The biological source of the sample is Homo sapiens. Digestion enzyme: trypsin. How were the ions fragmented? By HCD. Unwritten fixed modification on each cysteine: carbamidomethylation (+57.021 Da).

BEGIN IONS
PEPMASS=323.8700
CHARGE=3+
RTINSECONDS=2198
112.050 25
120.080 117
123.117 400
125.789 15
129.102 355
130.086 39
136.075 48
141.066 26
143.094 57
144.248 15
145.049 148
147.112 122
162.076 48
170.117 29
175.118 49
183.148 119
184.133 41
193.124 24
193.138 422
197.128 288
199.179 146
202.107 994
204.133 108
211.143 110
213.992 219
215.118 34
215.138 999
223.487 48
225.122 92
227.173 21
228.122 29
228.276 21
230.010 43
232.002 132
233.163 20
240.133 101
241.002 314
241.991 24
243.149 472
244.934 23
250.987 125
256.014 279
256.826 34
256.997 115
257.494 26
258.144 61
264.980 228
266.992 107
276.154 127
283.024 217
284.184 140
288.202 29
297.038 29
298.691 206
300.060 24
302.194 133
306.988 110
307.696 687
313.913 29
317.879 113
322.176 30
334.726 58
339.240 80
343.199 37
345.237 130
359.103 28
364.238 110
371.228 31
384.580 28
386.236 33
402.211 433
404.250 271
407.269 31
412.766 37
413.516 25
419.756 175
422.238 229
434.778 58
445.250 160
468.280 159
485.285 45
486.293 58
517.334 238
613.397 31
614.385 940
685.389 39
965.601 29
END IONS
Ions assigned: 147.112 [y1 +K] | 276.154 [y2 +Q[+0.9840]] | 404.250 [y3 +K] | 517.334 [y4 +L] | 614.385 [y5 +P] | 307.696 [y5++] | 364.238 [y6++ +L] | 129.102 [y1-H2O] | 130.086 [y1-NH3] | 258.144 [y2-H2O] | 386.236 [y3-H2O] | 419.756 [y7-H2O++] | 225.122 [b2-H2O] | 215.138 [a2] | 339.240 [PLK internal] | 371.228 [LKQ[+0.9840] internal] | 468.280 [PLKQ[+0.9840] internal]
Best hit: LELPLKQ[+0.9840]K
How sure: 0.99
Modifications: deamidation on Q7
Precursor mass error: -2.5 ppm
Bond coverage: 6 of 7
Protein: Cullin-5 (CUL5, Q93034)
Location: 385-392
Taxon: Homo sapiens
Neutral mass: 968.588 Da
Order not shown by the fragments: L1-E2